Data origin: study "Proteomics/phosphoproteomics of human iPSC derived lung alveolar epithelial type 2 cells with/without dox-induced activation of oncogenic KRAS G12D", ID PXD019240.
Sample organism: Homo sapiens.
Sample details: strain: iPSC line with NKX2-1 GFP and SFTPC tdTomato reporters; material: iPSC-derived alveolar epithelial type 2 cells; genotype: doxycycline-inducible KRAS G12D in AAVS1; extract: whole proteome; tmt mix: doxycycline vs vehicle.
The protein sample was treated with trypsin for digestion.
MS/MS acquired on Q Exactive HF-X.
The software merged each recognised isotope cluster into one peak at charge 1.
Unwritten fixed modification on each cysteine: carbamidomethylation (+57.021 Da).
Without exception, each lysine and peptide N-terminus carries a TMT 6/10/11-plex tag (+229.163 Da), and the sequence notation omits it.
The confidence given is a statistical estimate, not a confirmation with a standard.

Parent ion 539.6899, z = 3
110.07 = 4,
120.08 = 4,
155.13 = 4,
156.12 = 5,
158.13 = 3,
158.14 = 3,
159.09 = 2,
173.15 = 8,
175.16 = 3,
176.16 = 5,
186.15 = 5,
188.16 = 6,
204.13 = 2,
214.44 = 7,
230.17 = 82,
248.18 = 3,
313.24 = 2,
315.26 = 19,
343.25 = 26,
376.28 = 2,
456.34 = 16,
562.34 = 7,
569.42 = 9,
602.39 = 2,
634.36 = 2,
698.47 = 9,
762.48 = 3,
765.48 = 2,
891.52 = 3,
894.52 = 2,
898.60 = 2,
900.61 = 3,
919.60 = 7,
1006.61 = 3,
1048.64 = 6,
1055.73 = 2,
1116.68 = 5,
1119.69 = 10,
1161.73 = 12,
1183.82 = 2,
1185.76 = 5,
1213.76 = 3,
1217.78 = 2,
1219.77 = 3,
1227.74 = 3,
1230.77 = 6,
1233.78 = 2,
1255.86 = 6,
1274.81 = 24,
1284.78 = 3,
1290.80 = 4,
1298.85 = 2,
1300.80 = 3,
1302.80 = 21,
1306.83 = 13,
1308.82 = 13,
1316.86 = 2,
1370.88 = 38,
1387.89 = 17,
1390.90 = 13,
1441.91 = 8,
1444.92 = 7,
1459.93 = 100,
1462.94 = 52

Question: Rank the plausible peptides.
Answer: {"ILLEKKDA": "99%"}

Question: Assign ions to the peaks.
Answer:
230.17 → tag ion
315.26 → a(1)
343.25 → b(1)
456.34 → b(2)
562.34 → y(3)
569.42 → b(3)
698.47 → b(4)
919.60 → y(4)
1048.64 → y(5)
1055.73 → b(5)
1161.73 → y(6)
1274.81 → y(7)

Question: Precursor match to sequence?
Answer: The calculated m/z comes out at 539.6900, for an error of -0.2 ppm.

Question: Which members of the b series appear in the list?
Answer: b1, b2, b3, b4 and b5.

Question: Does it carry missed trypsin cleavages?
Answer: Number missed: 2, directly after K5 and K6.